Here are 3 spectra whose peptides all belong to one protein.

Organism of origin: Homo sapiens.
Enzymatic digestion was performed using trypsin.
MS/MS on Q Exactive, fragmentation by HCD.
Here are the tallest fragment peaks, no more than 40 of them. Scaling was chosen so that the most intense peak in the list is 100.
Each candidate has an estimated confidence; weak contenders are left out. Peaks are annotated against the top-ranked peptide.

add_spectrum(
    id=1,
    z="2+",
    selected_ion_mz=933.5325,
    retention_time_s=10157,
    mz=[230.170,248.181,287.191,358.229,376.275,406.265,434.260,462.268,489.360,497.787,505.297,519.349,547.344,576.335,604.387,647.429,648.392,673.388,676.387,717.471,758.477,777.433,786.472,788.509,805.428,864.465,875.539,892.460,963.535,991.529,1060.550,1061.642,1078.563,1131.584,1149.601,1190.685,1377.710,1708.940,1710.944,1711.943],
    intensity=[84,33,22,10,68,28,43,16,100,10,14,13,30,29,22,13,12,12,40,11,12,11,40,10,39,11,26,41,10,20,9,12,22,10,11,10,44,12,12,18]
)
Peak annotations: 376.275 y1 +K(tmt) | 489.360 y2 +I | 604.387 y3 +D | 717.471 y4 +L | 788.509 y5 +A | 875.539 y6 +S | 1061.642 y8 +SV | 1190.685 y9 +E | 287.191 b1 +(tmt)-G | 434.260 b2 +F | 547.344 b3 +L | 676.387 b4 +E | 805.428 b5 +E | 892.460 b6 +S | 991.529 b7 +V | 1078.563 b8 +S | 1149.601 b9 +A | 1377.710 b11 +LD | 1060.550 b8-18 | 1131.584 b9-18 | 406.265 a2 | 519.349 a3 | 648.392 a4 | 777.433 a5 | 864.465 a6 | 963.535 a7 | 230.170 intact tag
Rank 1: (tmt)-GFLEESVSALDIK(tmt)
Conf.: confident

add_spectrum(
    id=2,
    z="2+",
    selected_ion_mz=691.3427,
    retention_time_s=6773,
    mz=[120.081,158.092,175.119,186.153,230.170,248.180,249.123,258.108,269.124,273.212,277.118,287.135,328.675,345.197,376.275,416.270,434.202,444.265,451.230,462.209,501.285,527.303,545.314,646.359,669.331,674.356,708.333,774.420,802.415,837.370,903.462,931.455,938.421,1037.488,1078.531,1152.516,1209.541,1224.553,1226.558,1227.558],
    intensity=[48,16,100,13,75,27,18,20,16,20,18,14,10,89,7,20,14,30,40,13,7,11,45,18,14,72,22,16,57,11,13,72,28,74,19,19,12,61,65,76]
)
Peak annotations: 175.119 y1 +R | 451.230 y3 +FE | 708.333 y5 +QE | 837.370 y6 +E | 938.421 y7 +T | 1037.488 y8 +V | 345.197 b1 +(tmt)-D | 444.265 b2 +V | 545.314 b3 +T | 674.356 b4 +E | 802.415 b5 +Q | 931.455 b6 +E | 1078.531 b7 +F | 158.092 y1-17 | 287.135 y2-17 | 434.202 y3-17 | 527.303 b3-18 | 416.270 a2 | 646.359 a4 | 774.420 a5 | 903.462 a6 | 249.123 int EF-28 | 258.108 int EQ | 277.118 int EF | 120.081 imm F | 230.170 intact tag
Rank 1: (tmt)-DVTEQEFER
Conf.: confident

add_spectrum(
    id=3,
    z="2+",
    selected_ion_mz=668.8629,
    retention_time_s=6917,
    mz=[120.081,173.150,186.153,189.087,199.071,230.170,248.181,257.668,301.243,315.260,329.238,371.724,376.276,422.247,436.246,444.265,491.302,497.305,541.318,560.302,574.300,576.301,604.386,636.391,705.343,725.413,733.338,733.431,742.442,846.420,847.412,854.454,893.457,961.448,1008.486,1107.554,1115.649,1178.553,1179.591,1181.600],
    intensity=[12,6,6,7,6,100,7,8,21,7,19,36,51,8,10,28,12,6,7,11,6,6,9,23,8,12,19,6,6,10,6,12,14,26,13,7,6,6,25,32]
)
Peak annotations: 376.276 y1 +K(tmt) | 491.302 y2 +D | 604.386 y3 +I | 733.431 y4 +E | 893.457 y5 +C(cam) | 1008.486 y6 +D | 329.238 b1 +(tmt)-V | 444.265 b2 +D | 733.338 b4 +C(cam)E | 846.420 b5 +I | 961.448 b6 +D | 301.243 a1 | 576.301 a3 | 705.343 a4 | 230.170 intact tag
Rank 1: (tmt)-VDC(cam)EIDK(tmt)
Conf.: confident

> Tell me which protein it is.
Collagen alpha-6(VI) chain (COL6A6, A6NMZ7).